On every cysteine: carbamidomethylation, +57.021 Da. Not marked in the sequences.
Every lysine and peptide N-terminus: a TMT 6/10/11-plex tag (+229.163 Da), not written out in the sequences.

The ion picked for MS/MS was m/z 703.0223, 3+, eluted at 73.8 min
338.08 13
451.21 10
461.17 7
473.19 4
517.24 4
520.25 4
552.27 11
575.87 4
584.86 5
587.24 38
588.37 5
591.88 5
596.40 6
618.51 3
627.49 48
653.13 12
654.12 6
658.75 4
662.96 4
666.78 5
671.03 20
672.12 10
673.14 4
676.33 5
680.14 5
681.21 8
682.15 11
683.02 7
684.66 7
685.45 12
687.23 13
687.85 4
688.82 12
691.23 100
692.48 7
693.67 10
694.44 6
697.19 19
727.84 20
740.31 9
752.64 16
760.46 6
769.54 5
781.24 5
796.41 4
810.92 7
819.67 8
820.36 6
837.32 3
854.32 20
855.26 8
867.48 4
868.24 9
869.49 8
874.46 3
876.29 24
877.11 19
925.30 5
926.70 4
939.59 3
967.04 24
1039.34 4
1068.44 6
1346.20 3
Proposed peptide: EDIPPSAENANSTTLYR
Posterior probability: 0.99
Next best: none in contention
PTMs: only the fixed ones
Monoisotopic mass: 2106.0432 Da
Cleavages seen: 13 of 16
From protein: Serine/threonine-protein kinase PAK 3 (Pak3, Q61036)
Location: 234-250
Species: Mus musculus
Precursor neutral mass: 2106.045 Da
Fragment ions:
338.08  y2
451.21  y3
520.25  y9 2+
552.27  y4
584.86  y10 2+
587.24  b3
588.37  b3 M+1
591.88  b9 2+
627.49  b10 2+
653.13  y5
654.12  y5 M+1
697.19  prec-H2O 3+
727.84  b12 2+
740.31  y6
781.24  b5
837.32  y7-NH3
854.32  y7
855.26  y7 M+1
868.24  b6
876.29  b15-H2O 2+
925.30  y8
967.04  b16 2+
1039.34  y9
1068.44  b8

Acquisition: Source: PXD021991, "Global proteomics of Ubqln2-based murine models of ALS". Organisms in this study: Homo sapiens and Mus musculus. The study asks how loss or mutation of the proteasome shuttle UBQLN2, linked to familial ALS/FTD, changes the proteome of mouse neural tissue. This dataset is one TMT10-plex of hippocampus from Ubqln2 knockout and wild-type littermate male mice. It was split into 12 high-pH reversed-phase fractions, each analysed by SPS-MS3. Recorded for this sample: material: hippocampus; tmt channels: Ubqln2 knockout and wild type littermates mixed; method: TMT10-plex SPS-MS3, Orbitrap Fusion; fraction: 7. Digestion enzyme: trypsin. Fragment ions were generated by CID. MS2 resolution: low (0.5 m/z tolerance).